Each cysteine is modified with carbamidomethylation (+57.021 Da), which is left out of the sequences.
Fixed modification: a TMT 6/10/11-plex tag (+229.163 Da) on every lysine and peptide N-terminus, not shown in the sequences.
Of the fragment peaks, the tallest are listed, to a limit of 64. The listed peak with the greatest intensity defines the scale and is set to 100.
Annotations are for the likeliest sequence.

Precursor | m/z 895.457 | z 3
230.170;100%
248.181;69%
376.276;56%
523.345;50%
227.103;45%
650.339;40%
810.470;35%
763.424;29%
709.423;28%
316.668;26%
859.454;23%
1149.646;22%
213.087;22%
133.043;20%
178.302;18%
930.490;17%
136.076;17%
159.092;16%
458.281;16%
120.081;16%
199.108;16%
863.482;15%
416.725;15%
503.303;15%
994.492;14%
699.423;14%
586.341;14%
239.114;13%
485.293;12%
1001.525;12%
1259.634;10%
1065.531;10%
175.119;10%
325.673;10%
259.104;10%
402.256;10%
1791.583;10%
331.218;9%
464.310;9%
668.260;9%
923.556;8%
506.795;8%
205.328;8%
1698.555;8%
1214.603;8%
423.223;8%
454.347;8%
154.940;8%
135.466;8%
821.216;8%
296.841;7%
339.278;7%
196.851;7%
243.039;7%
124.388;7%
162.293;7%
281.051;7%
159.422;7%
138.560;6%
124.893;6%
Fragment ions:
immonium F 120.08
immonium C(cam) 133.04
immonium W 159.09
whole tag 230.17
int(SGN) 259.10
b1 331.22
y1 376.28
b2 402.26
b3-H2O 485.29
b3 503.30
y2 523.35
b4-CH4SO 586.34
b4 650.34
b5-CH4SO 699.42
y3 709.42
b5 763.42
y4 810.47
b6-CH4SO 859.45
y5 923.56
b7-CH4SO 930.49
b7 994.49
b8-CH4SO 1001.53
b8 1065.53
y7 1149.65
b11-CH4SO 1259.63
Ranked matches:
- TATM(ox)LCAASGNPDPEITWFK | almost certain
Modifications: oxidation on M4 | Elemental formula: C113[13C]8H188N26[15N]2O36S2 | Theoretical neutral mass: 2683.3392 Da | Matched intensity: 56% | Order not shown by the fragments: C6-A7, S9-D13, P14-E15

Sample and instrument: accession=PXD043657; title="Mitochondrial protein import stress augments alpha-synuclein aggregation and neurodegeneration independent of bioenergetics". Source organism: Mus musculus. Recorded for this sample: material: spinal cord, Triton X-100 insoluble fraction; extract: 0.5% Triton X-100 insoluble fraction. The digestion used trypsin. Data were collected on Orbitrap Fusion Lumos.